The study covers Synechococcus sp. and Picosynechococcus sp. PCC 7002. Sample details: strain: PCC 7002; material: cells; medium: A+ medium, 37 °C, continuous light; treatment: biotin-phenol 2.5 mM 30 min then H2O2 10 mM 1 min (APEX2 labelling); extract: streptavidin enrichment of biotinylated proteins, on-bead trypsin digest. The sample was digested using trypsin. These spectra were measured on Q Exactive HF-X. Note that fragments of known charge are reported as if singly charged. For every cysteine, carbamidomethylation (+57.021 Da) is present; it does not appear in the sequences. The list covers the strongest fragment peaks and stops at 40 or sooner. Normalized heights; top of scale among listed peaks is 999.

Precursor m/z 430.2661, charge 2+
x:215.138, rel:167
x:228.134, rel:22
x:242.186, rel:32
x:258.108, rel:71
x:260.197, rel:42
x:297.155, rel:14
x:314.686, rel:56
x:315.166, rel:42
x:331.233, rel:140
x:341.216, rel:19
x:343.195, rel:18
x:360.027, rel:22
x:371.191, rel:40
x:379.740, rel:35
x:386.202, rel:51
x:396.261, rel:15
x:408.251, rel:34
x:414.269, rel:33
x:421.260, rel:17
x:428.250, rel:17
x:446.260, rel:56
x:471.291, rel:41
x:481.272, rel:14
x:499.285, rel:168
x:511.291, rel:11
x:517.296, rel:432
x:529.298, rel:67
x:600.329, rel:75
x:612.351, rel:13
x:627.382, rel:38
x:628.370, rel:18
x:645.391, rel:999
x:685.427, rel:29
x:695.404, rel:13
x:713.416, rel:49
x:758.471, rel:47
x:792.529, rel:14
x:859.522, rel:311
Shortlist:
  TLKADALK | near certain, 99%
PTMs: none
Elemental formula: C38H70N10O12
Theoretical neutral mass: 858.5175 Da
Cleavages seen: 7 of 7
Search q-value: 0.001
Source protein: Cytochrome c6 (petJ, O30881)
Measured neutral mass: 858.518 Da
Order not shown by the fragments: none
Explained peaks: 215.138 [b2], 242.186 [y2-H2O], 258.108 [int(ADA)], 260.197 [y2], 314.686 [y6-NH3^2+], 315.166 [int(KAD)], 331.233 [y3], 371.191 [int(ADAL)], 379.740 [y7^2+], 386.202 [int(KADA)], 396.261 [b4-H2O], 414.269 [b4], 421.260 [p-H2O^2+], 428.250 [y4-H2O], 446.260 [y4], 499.285 [y5-H2O], 511.291 [b5-H2O], 517.296 [y5], 529.298 [b5], 600.329 [b6], 627.382 [y6-H2O], 628.370 [y6-NH3], 645.391 [y6], 685.427 [a7], 695.404 [b7-H2O], 713.416 [b7], 758.471 [y7], 859.522 [p]